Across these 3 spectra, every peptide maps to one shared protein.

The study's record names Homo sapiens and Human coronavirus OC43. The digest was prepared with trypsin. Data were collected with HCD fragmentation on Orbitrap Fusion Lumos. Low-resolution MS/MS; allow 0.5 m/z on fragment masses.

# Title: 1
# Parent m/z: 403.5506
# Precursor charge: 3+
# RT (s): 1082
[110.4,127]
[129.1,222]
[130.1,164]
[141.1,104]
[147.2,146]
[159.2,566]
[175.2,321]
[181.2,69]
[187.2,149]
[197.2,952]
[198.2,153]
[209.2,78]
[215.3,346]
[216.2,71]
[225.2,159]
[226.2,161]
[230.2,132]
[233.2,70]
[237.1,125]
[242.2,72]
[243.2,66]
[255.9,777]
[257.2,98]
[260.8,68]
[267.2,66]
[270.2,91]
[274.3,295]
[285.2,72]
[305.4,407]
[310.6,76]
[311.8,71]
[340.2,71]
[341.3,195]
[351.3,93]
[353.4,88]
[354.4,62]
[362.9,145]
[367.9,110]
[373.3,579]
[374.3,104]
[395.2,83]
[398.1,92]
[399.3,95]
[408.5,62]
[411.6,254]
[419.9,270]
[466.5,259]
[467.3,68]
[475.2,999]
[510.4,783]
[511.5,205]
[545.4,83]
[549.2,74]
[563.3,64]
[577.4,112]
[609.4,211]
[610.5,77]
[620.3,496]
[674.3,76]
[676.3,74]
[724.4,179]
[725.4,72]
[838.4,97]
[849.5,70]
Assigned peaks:
175.2 y1
187.2 y3 2+
215.3 a2
225.2 b2-H2O
255.9 y4 2+
274.3 y2
305.4 y5 2+
341.3 b6-H2O 2+
362.9 y6 2+
373.3 y3
374.3 y3 isotope
419.9 y7 2+
510.4 y4
511.5 y4 isotope
609.4 y5
610.5 y5 isotope
724.4 y6
725.4 y6 isotope
838.4 y7
Best match: ELQNDVHVVR
Posterior probability: 0.99

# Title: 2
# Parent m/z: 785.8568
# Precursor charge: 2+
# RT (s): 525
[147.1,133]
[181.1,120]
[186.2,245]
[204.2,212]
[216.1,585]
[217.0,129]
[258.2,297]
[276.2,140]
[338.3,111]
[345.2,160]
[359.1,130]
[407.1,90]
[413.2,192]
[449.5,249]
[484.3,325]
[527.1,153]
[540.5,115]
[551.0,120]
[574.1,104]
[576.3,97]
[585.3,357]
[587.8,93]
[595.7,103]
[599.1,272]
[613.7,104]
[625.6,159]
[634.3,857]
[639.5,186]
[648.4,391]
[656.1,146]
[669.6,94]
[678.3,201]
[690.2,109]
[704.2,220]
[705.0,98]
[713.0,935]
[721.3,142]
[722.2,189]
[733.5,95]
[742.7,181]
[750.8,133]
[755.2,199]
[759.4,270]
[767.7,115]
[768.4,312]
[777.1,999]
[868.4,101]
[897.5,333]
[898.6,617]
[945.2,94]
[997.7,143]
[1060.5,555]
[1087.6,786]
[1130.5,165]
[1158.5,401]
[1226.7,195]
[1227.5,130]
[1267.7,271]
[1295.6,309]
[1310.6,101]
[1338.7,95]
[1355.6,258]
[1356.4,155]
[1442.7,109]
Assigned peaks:
147.1 y1
216.1 b2
258.2 y2-H2O
276.2 y2
345.2 b3
413.2 y3
484.3 y4
613.7 y10 2+
648.4 b11 2+
678.3 y11 2+
713.0 b12 2+
733.5 y12-H2O 2+
777.1 precursor-H2O 2+
868.4 y7
997.7 y8
1087.6 b9
1130.5 a10
1158.5 b10
1226.7 y10
1227.5 y10 isotope
1295.6 b11
1355.6 y11
Best match: SQENDELRDAHEK
Posterior probability: 0.99

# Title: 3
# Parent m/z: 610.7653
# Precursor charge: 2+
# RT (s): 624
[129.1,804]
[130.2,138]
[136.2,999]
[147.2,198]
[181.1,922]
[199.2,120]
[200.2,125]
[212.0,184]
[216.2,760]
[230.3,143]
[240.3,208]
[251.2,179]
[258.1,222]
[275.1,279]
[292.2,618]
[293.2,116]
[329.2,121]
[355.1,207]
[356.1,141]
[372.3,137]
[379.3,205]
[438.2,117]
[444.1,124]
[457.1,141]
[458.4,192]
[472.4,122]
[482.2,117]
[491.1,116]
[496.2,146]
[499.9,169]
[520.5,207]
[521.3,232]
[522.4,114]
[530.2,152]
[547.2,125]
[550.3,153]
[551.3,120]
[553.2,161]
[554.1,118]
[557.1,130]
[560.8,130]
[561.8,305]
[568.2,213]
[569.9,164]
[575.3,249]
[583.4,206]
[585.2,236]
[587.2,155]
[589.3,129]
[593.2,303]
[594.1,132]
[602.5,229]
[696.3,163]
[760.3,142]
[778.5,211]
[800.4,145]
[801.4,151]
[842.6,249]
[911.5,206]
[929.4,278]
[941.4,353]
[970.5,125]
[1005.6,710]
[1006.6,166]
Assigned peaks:
129.1 y1-H2O
136.2 immonium Y
147.2 y1
199.2 b2-NH3
216.2 b2
275.1 y2
379.3 b3
438.2 y3
585.2 y4
842.6 y6
929.4 b7-NH3
1005.6 y7
1006.6 y7 isotope
Best match: SQYEQM[Oxidation]YQK
Posterior probability: 0.99

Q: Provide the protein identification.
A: Centlein (CNTLN, Q9NXG0, Homo sapiens).

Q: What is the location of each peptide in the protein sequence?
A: SQENDELRDAHEK (549-561), SQYEQMYQK (1207-1215), ELQNDVHVVR (1290-1299).

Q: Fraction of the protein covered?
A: 32/1405 residues (2%).